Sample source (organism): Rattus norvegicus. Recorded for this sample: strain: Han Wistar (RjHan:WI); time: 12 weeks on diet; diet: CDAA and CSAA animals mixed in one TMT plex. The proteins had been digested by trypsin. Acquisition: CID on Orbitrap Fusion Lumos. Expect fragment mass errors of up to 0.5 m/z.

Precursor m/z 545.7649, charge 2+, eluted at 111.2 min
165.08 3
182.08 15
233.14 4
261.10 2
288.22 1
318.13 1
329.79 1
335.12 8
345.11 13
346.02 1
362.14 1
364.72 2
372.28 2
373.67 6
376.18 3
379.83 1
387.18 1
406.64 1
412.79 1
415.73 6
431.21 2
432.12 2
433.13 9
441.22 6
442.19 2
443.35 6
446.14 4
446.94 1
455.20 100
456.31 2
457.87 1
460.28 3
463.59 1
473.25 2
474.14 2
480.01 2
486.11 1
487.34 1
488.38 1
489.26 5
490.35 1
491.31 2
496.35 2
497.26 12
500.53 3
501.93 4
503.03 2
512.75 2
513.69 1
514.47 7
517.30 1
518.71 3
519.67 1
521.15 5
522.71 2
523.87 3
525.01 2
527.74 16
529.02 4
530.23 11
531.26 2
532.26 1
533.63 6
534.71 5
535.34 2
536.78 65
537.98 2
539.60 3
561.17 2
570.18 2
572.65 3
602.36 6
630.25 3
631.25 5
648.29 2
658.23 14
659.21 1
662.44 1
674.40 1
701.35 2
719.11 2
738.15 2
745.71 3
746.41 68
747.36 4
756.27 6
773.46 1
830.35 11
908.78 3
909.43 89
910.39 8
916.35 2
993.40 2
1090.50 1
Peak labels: 909.43 b7 | 746.41 b6 | 536.78 prec-H2O(2+) | 182.08 y1 | 345.11 y2 | 530.23 b4 | 910.39 b7 iso1 | 443.35 b3 | 631.25 b5 | 747.36 b6 iso1 | 630.25 y5-H2O | 165.08 y1-NH3 | 460.28 y3 | 372.28 b2 | 531.26 b4 iso1
Peptide: [TMT6plex]-AAASTDYY, 99%
Precursor mass error: -2.7 ppm | Intensity explained: 46% | Specificity: one end was not made by the enzyme | Order taken from the database: A1-A2